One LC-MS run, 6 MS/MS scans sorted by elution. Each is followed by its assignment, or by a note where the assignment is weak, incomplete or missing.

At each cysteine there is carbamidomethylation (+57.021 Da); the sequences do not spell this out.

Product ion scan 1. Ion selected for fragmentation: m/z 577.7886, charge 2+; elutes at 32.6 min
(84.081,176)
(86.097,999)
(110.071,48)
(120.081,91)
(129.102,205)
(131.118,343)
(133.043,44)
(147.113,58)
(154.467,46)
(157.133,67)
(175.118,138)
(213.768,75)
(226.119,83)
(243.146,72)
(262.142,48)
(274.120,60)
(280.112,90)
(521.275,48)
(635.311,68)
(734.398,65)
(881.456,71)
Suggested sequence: ICFVNKMDK [confident, 99%]
Calculated monoisotopic mass: 1153.5624 Da
Error: +0.2 ppm
Matched peaks:
mz,ion
86.097,Imm-L/I
129.102,y1-H2O+
84.081,Imm-K-NH3
120.081,Imm-F
243.146,internal-NK
881.456,y7+
635.311,y5+
734.398,y6+
274.120,b2+
147.113,y1+
262.142,y2+
521.275,y4+
133.043,Imm-C(cam)

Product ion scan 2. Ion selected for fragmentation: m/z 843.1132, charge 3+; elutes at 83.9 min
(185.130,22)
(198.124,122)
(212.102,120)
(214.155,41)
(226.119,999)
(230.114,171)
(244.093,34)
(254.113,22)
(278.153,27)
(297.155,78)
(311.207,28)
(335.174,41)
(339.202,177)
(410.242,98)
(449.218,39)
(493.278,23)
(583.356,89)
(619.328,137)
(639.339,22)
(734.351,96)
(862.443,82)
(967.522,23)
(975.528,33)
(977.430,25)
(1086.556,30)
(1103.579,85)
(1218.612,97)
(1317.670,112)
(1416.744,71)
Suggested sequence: ATAPQIATQTQVVDQLKDGLNGMK [fairly confident, 90%]
Calculated monoisotopic mass: 2526.3112 Da
Error: +2.6 ppm
Matched peaks:
mz,ion
226.119,b3-H2O+
339.202,internal-PQI
230.114,internal-TQ
619.328,y6+
212.102,internal-TQ-H2O
1317.670,y12+
410.242,internal-APQI
1218.612,y11+
734.351,y7+
1103.579,y10+
862.443,y8+
297.155,internal-APQ
1416.744,y13+
335.174,y3+
449.218,y4+
244.093,internal-DQ
975.528,y9+
1086.556,y10-NH3+
278.153,y2+
185.130,internal-IA

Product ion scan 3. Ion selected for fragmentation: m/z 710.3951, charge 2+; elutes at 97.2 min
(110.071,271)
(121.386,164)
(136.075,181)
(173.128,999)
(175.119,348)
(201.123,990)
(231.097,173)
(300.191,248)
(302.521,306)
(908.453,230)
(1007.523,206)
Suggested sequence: TVVLVDDVLFSGR [fairly confident, 90%]
Calculated monoisotopic mass: 1418.7769 Da
Error: -0.9 ppm
Matched peaks:
mz,ion
173.128,a2+
201.123,b2+
175.119,y1+
300.191,b3+
908.453,y8+
1007.523,y9+

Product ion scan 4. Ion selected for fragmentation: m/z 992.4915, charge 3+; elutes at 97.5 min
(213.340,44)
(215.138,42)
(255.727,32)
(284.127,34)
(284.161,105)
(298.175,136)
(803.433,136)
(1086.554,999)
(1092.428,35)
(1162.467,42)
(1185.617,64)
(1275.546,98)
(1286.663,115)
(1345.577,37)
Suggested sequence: DGDSWTKDGEALSLTITVPADTATNIQR [tentative, 60%]
Matched peaks:
mz,ion
1086.554,y10+
803.433,y7+
298.175,internal-TVP
1286.663,y12+
1275.546,b12+
1185.617,y11+
1162.467,b11+
215.138,internal-LT

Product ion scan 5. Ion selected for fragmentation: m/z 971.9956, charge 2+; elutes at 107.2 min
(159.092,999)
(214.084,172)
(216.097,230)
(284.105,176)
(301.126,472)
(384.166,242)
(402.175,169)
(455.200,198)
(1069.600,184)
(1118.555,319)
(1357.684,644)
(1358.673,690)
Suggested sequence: WNTAIPAAPWAGNFLADK [tentative, 60%]
Matched peaks:
mz,ion
159.092,Imm-W
1357.684,y13+
301.126,b2+
1118.555,y10+
384.166,b3-H2O+
216.097,internal-NT
455.200,b4-H2O+
284.105,b2-NH3+
402.175,b3+

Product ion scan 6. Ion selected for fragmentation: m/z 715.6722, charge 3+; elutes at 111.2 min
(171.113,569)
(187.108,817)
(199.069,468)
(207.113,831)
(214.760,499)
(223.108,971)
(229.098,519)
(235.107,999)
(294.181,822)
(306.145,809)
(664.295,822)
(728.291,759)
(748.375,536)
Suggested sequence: YAALTDILGAEDALGDM(ox)DFK [fairly confident, 90%]
Calculated monoisotopic mass: 2143.9984 Da
Error: -1.7 ppm
Matched peaks:
mz,ion
235.107,b2+
207.113,a2+
294.181,y2+
664.295,y6-CH4SO+
306.145,b3+
728.291,y6+
171.113,internal-LG

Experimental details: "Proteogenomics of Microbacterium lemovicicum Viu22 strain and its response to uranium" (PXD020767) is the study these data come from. Organism: Microbacterium sp. LEw-1055. Sample conditions: strain: Viu22. Proteins were subjected to digestion with trypsin. The spectra were recorded on Q Exactive HF.